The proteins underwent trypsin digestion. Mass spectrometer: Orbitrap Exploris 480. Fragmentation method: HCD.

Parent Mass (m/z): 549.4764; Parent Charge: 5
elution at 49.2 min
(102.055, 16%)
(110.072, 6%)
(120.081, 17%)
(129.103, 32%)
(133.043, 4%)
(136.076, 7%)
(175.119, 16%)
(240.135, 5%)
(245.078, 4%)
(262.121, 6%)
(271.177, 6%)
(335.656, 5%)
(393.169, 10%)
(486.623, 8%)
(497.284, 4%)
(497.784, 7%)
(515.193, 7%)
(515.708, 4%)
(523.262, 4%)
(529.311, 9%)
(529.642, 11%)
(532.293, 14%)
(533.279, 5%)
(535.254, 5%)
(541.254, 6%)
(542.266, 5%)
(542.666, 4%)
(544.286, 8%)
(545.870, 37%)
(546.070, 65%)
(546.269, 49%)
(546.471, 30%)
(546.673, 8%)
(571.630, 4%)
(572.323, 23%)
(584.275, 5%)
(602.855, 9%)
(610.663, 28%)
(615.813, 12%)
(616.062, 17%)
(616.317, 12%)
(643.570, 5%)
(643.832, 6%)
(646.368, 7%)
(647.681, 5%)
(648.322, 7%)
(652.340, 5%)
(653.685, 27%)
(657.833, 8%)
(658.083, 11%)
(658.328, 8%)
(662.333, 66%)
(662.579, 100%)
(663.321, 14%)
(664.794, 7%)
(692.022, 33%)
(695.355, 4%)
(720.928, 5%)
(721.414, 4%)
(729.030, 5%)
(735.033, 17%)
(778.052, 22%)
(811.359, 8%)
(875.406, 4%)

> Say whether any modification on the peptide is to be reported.
No modification to report.

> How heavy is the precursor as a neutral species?
2742.346 Da, from (m/z − 1.00728) × 5.

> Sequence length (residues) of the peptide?
23 residues in total.

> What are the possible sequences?
  PGEKEEDEDEQPRPIPFPRPQPR, probability 0.99

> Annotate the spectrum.
E immonium = 102.055; F immonium = 120.081; y1 = 175.119; b6²⁺ = 335.656; b7²⁺ = 393.169; y12³⁺ = 486.623; y4 = 497.284; y8²⁺ = 497.784; y13³⁺ = 529.311; y13³⁺ M+1 = 529.642; prec-H2O⁵⁺ = 545.870; prec-NH3⁵⁺ = 546.070; prec-NH3⁵⁺ M+1 = 546.269; prec-NH3⁵⁺ M+2 = 546.471; prec-NH3⁵⁺ M+3 = 546.673; y14³⁺ = 572.323; y10²⁺ = 602.855; y15³⁺ = 610.663; y16³⁺ = 653.685; y17³⁺ = 692.022; y18³⁺ = 735.033; y19³⁺ = 778.052; b15²⁺ = 875.406